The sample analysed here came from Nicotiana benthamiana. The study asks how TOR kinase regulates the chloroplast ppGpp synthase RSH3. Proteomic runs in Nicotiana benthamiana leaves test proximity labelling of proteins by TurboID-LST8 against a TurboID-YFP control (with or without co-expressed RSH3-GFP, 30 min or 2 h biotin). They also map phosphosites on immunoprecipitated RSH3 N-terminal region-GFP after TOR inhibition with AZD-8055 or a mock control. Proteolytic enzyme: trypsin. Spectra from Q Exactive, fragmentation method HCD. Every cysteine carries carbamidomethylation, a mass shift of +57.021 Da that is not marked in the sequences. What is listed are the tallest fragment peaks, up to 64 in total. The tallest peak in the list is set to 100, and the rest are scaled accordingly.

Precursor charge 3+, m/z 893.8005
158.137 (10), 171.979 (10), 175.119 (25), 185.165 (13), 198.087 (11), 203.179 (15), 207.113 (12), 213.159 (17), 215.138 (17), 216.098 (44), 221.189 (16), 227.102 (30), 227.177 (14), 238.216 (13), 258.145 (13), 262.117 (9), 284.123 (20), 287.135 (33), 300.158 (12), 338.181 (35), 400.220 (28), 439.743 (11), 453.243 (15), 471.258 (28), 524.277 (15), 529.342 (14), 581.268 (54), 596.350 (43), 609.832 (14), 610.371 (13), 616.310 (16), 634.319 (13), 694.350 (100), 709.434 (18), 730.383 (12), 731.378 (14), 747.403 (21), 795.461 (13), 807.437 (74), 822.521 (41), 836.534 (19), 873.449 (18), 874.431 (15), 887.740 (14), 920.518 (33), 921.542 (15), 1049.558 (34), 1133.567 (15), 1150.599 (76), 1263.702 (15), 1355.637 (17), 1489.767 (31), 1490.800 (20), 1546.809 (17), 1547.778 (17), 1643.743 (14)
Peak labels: 175.119 y1, 198.087 b2-H2O, 215.138 internal IT, 216.098 b2, 227.102 internal PE, 227.177 internal LL, 258.145 internal LGS, 284.123 internal EGP, 287.135 b3, 338.181 y2, 400.220 b4, 453.243 b5-H2O, 471.258 b5, 581.268 y4, 616.310 b6-H2O, 634.319 b6, 694.350 y5, 730.383 b7-NH3, 747.403 b7, 807.437 y6, 873.449 b9-H2O, 874.431 b9-NH3, 920.518 y7, 1049.558 y8, 1150.599 y9, 1263.702 y10, 1546.809 y13
Peptide candidates:
- NTALAYLGSLEGPEITELLLNEYR: 0.99
Calculated monoisotopic mass: 2678.3803 Da
Intensity explained: 63%
Cleavages seen: 16 of 23
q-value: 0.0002
Residues the ladder does not order: N1-T2, G8-E11, G12-E14, N21-E22